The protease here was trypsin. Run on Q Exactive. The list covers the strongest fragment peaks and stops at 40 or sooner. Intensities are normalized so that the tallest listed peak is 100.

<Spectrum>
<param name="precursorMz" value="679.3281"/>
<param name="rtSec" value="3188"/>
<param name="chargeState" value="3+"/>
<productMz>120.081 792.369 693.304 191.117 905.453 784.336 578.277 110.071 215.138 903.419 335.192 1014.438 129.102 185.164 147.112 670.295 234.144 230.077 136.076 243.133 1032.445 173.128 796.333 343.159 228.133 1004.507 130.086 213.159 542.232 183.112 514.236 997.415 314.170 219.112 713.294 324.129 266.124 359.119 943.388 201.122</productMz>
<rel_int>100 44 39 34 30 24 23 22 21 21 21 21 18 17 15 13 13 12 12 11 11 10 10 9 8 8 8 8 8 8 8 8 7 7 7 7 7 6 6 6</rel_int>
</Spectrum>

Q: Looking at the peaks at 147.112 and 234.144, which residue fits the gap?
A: Taking the difference yields 87.032, in agreement with serine (S), residue mass 87.032.

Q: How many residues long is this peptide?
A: Residues: 18.

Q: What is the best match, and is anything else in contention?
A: AFDAHQNFTVLVDNETSK, 0.99

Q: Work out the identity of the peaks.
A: 147.112 -> y1 | 234.144 -> y2 | 335.192 -> y3 | 578.277 -> y5 | 693.304 -> y6 | 792.369 -> y7 | 905.453 -> y8 | 219.112 -> b2 | 542.232 -> b5 | 670.295 -> b6 | 784.336 -> b7 | 1032.445 -> b9 | 129.102 -> y1-H2O | 130.086 -> y1-NH3 | 1014.438 -> b9-H2O | 191.117 -> a2 | 514.236 -> a5 | 173.128 -> TV-CO internal | 183.112 -> TV-H2O internal | 185.164 -> VL-CO internal | 201.122 -> TV internal | 213.159 -> VL internal | 230.077 -> DN internal | 266.124 -> HQ internal | 324.129 -> DAH internal | 359.119 -> DNE internal | 110.071 -> H immonium | 120.081 -> F immonium

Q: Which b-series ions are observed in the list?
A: b2, b5, b6, b7 and b9.

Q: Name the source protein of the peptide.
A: UPF0033 domain-containing protein (HMPREF9195_00916, A0AA87NMS8, Treponema medium), residues 23 to 40.

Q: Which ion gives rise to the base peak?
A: The peak at m/z 120.081 comes from F immonium, that is, the immonium ion of phenylalanine.

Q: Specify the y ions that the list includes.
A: y1, y2, y3, y5, y6, y7 and y8.